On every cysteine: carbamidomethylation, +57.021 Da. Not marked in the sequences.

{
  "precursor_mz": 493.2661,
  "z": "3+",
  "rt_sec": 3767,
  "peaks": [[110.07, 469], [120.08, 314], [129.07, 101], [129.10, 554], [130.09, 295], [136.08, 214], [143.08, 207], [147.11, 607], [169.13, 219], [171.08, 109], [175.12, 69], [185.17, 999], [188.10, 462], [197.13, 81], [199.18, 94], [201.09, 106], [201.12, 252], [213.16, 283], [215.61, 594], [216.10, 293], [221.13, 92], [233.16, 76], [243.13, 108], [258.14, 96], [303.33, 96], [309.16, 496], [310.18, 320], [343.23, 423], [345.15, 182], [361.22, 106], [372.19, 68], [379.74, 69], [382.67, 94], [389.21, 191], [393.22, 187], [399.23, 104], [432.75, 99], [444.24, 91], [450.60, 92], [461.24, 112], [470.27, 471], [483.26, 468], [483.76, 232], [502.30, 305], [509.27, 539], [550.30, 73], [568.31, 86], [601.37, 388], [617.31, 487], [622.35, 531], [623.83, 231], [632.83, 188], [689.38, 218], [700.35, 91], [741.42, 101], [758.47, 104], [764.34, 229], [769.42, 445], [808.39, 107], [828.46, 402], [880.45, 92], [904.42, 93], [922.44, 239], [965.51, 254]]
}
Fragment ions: y1 +K 147.11; y3 +NQ 389.21; y4 +L 502.30; y5 +V 601.37; b3 +RLE 399.23; b4 +A 470.27; b5 +M(+15.99) 617.31; b5(2+) 309.16; b6 +M(+15.99) 764.34; b6(2+) 382.67; y1-H2O 129.10; y1-NH3 130.09; y2-NH3 258.14; y3-NH3 372.19; b6-CH4SO 700.35
Best match: RLEAM(+15.99)M(+15.99)IVLNQK
ID confidence: very strong, 99%
Other possibilities: none
Modified residues: oxidation on M5 and oxidation on M6
Monoisotopic mass: 1476.7793 Da
Precursor mass error: -1.9 ppm
Matched intensity: 28%
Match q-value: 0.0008
Source protein: ATP-dependent protease subunit HslV (hslV, B9L5M4)
Location: 97-108
Observed mass: 1476.776 Da
Residues the ladder does not order: R1-E3, N10-Q11

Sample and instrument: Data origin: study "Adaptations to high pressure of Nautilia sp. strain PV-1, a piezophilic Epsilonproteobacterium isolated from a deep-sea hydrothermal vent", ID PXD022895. This one is from Nautilia sp. PV-1. Enzymatic digestion was performed using trypsin. The spectra were recorded on Q Exactive HF.